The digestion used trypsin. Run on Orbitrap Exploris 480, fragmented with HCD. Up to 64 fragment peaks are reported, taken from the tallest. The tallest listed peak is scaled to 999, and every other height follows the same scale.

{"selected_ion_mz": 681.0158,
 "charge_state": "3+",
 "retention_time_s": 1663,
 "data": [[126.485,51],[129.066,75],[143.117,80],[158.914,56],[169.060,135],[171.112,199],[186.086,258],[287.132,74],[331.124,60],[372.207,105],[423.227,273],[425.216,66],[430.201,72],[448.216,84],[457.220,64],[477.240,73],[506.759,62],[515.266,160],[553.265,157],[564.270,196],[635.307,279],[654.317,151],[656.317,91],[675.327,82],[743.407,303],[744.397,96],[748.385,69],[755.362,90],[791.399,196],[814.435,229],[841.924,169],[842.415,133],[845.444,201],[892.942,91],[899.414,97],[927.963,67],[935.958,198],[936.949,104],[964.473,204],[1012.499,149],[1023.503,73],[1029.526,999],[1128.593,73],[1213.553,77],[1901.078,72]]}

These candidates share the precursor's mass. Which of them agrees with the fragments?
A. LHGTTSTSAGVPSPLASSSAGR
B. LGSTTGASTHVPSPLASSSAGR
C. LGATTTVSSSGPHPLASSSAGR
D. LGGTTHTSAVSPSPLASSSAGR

B = LGSTTGASTHVPSPLASSSAGR.

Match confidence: 0.99
Peak identities:
m/z 129.066: int. GA
m/z 143.117: a2
m/z 171.112: b2
m/z 423.227: y9(2+)
m/z 425.216: int. STHV
m/z 448.216: b10-18(2+)
m/z 457.220: b10(2+)
m/z 477.240: y5
m/z 506.759: b11(2+)
m/z 515.266: y11(2+)
m/z 564.270: y6
m/z 635.307: y7
m/z 675.327: b8
m/z 748.385: y8
m/z 791.399: y17(2+)
m/z 841.924: y18(2+)
m/z 845.444: y9
m/z 935.958: y20(2+)
m/z 964.473: y21(2+)
m/z 1012.499: b11
m/z 1029.526: y11
m/z 1128.593: y12